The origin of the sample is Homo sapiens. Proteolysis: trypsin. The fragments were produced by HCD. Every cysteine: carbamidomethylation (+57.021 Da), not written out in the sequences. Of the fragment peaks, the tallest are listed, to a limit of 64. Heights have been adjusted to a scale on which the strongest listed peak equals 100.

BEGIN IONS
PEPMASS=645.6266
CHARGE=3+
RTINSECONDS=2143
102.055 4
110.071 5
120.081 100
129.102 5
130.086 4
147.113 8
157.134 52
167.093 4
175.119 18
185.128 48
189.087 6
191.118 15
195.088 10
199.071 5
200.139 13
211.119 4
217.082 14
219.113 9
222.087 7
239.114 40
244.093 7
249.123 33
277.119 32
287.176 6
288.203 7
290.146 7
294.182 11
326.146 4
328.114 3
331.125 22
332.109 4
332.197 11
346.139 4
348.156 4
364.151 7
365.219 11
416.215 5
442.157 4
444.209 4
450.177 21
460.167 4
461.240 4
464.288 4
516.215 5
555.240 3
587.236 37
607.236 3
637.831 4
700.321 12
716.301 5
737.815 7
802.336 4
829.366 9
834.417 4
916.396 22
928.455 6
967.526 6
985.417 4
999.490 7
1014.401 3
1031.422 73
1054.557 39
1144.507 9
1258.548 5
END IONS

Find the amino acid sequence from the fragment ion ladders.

Precursor m/z = 645.6266, charge = 3+, neutral mass = 1933.858 Da.

y ions, from the C-terminus, starting at water plus a proton (19.018):
y1 175.119: +156.101 = R
y2 290.146: +115.027 = D
y3 450.177: +160.031 = C(+57.02)
y4 587.236: +137.059 = H
y5 700.321: +113.085 = L/I
y6 829.366: +129.045 = E
y7 916.396: +87.030 = S
y8 1031.422: +115.026 = maybe D
y9 1144.507: +113.085 = L/I
y10 1258.548: +114.041 = N
Remainder from the last y ion to MH+: 676.32 = an open gap

b series read N-terminus first; origin at a proton (1.007):
b2 185.128: +184.121 = tentatively A + L/I, order unknown
b3 332.197: +147.069 = F
b4 461.240: +129.043 = E

b 461.240 plus y 1258.548 differs from the neutral mass plus two protons by 216.08 = tentatively D + T, or E + S, order unknown

That gives <gap 184.121>FE<gap 216.08>NL<gap 115.026>SELHCDR; these steps do not settle the rest. L is written for L/I.

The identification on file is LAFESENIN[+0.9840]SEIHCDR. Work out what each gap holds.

184.121: LA, 184.121 by calculation
216.08: SE, 216.075 by calculation
115.026: N[+0.9840], 115.027 by calculation
Whole peptide: calculated 1933.848 Da, measured 1933.858.

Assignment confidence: 0.99
Peaks accounted for: 102.055 immonium E, 110.071 immonium H, 120.081 immonium F, 157.134 a2, 175.119 y1, 185.128 b2, 191.118 internal AF-CO, 217.082 y3-NH3++, 219.113 internal AF, 244.093 internal EN, 249.123 internal FE-CO, 277.119 internal FE, 290.146 y2, 331.125 internal SEN, 332.109 internal N[+0.9840]SE, 332.197 b3, 346.139 internal FES-H2O, 348.156 internal AFE, 364.151 internal FES, 444.209 internal SENI, 450.177 y3, 460.167 internal ESEN, 461.240 b4, 516.215 y8++, 587.236 y4, 700.321 y5, 737.815 y12++, 802.336 y13++, 829.366 y6, 916.396 y7, 1014.401 y8-NH3, 1031.422 y8, 1144.507 y9, 1258.548 y10